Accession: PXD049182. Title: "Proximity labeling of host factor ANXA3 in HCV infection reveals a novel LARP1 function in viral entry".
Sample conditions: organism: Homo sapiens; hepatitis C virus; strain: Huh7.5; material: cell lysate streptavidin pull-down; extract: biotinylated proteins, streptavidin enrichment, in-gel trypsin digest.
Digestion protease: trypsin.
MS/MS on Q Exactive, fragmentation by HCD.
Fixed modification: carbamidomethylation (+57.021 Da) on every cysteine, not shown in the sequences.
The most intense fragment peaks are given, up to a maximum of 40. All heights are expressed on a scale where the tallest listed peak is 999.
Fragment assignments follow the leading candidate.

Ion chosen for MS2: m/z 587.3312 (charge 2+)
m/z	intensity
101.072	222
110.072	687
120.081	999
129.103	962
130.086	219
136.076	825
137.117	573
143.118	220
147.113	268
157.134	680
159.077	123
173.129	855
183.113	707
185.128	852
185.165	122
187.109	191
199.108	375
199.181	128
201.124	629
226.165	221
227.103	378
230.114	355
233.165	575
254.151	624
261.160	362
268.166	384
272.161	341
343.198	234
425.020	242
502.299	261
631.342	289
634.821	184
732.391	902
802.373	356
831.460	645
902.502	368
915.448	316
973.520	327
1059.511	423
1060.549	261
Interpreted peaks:
m/z 185.128: y1
m/z 502.299: y4
m/z 631.342: y5
m/z 732.391: y6
m/z 831.460: y7
m/z 902.502: y8
m/z 973.520: y9
m/z 1060.549: y10
m/z 201.124: b2
m/z 272.161: b3
m/z 343.198: b4
m/z 183.113: b2-H2O
m/z 254.151: b3-H2O
m/z 173.129: a2
m/z 159.077: int(SA)
m/z 230.114: int(SAA)
m/z 120.081: imm. F
Likeliest peptide: LSAAVTEAFVR[+10.0083]
Probability: 99%
Runners-up: -
Bond coverage: 8 of 10; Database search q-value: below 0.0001